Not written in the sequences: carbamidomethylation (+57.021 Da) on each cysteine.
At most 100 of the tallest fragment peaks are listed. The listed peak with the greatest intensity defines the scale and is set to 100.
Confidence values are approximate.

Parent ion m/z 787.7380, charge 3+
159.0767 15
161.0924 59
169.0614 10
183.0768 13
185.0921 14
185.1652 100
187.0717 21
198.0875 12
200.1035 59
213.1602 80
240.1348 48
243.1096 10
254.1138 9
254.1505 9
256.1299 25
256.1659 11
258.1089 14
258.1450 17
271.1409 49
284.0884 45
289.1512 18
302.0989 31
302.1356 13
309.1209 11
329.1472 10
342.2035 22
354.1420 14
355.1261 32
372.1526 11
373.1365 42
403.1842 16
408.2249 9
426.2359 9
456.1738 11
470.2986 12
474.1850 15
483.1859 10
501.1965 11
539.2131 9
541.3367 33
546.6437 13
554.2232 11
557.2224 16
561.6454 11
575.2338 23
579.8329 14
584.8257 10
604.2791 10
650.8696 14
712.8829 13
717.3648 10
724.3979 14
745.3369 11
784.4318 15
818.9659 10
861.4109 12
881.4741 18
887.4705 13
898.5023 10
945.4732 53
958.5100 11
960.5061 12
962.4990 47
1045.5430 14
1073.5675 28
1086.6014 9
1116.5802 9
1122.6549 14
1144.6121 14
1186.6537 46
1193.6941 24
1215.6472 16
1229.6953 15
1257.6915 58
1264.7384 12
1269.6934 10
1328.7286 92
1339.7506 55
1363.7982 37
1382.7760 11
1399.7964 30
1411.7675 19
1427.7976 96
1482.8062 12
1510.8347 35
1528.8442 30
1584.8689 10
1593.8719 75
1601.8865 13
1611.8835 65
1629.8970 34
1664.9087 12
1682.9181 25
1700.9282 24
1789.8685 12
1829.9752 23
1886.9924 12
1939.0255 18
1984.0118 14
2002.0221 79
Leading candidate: LVEKAEQM(+15.99)KIAAVTTAEGDAQAA
Match probability: 99%
Other candidates: nothing close
Modified residues: oxidation on M8
Molecular formula: C99H169N27O37S
Error: +1.2 ppm
Bonds covered: 18 of 22
Protein match: Mitochondrial prohibitin complex protein 1 (phb-1, Q9BKU4)
Matched peaks:
161.09,y2 +AA
289.15,y3 +Q
213.16,b2 +LV
342.20,b3 +E
470.30,b4 +K
541.34,b5 +A
945.47,b8 +EQM(+15.99)
1073.57,b9 +K
1186.65,b10 +I
1257.69,b11 +A
1328.73,b12 +A
1427.80,b13 +V
1528.84,b14 +T
1629.90,b15 +T
1700.93,b16 +A
1829.98,b17 +E
1886.99,b18 +G
2002.02,b19 +D
271.14,y3-18
881.47,b8-64
1122.65,b10-64
584.83,b10-18^2
1193.69,b11-64
1363.80,b13-64
1510.83,b14-18
1611.88,b15-18
1682.92,b16-18
1984.01,b19-18
185.17,a2
1229.70,a11
1399.80,a13
159.08,internal EG-28
169.06,internal EG-18
187.07,internal EG
200.10,internal AQ
240.13,internal EK-18
256.17,internal IAA
258.11,internal EQ
258.15,internal EK
284.09,internal EGD-18
302.10,internal EGD
302.14,internal TAE
329.15,internal AEQ
372.15,internal GDAQ
373.14,internal AEGD
403.18,internal TTAE

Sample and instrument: The sample is from Caenorhabditis elegans. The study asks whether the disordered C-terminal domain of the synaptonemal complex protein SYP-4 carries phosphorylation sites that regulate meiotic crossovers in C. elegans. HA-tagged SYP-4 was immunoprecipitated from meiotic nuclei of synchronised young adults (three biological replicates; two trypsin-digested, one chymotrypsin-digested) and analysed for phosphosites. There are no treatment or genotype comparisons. The sample: strain: syp-4::ha(ie29); gfp::cosa-1(meIs8); genotype: HA-tagged SYP-4, GFP-tagged COSA-1; material: meiotic nuclei from germline; time: young adult (48 hours after L1); medium: peptone-enriched nematode growth medium with E. coli OP50; treatment: bait: anti-HA antibody (SYP-4::HA); extract: anti-HA immunoprecipitation, in-gel digestion. The proteins were cleaved with chymotrypsin.